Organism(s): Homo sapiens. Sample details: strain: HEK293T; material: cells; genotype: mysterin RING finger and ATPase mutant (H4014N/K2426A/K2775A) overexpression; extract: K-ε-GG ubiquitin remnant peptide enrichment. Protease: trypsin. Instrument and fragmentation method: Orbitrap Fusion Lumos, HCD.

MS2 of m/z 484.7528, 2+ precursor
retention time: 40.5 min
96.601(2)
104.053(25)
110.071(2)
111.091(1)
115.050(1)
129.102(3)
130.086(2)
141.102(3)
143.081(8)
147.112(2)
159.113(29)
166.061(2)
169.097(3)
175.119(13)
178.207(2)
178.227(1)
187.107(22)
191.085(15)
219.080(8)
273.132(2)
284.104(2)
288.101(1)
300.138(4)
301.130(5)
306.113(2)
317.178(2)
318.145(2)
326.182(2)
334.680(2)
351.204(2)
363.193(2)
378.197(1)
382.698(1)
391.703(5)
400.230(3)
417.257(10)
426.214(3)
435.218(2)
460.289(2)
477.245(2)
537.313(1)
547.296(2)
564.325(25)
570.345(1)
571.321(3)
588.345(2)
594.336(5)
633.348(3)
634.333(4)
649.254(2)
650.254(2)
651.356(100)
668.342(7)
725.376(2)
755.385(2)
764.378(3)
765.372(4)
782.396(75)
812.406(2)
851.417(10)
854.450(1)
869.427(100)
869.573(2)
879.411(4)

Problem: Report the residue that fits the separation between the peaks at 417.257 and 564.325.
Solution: The residue matching the gap of 147.068 is phenylalanine (F), residue mass 147.068.

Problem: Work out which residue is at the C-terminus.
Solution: Arginine (R)

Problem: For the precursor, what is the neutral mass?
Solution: The m/z less the proton mass (1.00728), all multiplied by 2, is 967.491 Da.

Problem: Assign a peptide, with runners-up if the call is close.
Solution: VSMSFK(gg)R (secure)

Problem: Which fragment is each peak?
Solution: y4 = 651.36, y6 = 869.43, y5 = 782.40, a2 = 159.11, y3 = 564.33, Imm-M = 104.05, b2 = 187.11, internal-SM-CO = 191.09, y1 = 175.12, y6-H2O = 851.42, y2 = 417.26, internal-SM = 219.08, y5²⁺ = 391.70, y5-NH3 = 765.37, b3-H2O = 300.14, y4-NH3 = 634.33, y2-NH3 = 400.23, y4-H2O = 633.35, y6-H2O²⁺ = 426.21, b2-H2O = 169.10, internal-SMS = 306.11, y3-NH3 = 547.30, y4²⁺ = 326.18, internal-SFK(gg) = 477.25, b3 = 318.15, y4-H2O²⁺ = 317.18, y6²⁺ = 435.22, internal-SMS-H2O = 288.10, y5-H2O²⁺ = 382.70

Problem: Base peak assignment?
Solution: Assignment for m/z 651.356: y4, i.e. the last 4 residues (SFKR), charge 1+.

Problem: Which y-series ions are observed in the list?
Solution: y1, y2, y3, y4, y5 and y6.

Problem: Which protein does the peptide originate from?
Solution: Lysosomal-associated transmembrane protein 4A (LAPTM4A, Q15012), residues 2 to 8.

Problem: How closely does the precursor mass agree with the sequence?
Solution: Theory gives m/z 484.7527; the error is then +0.1 ppm.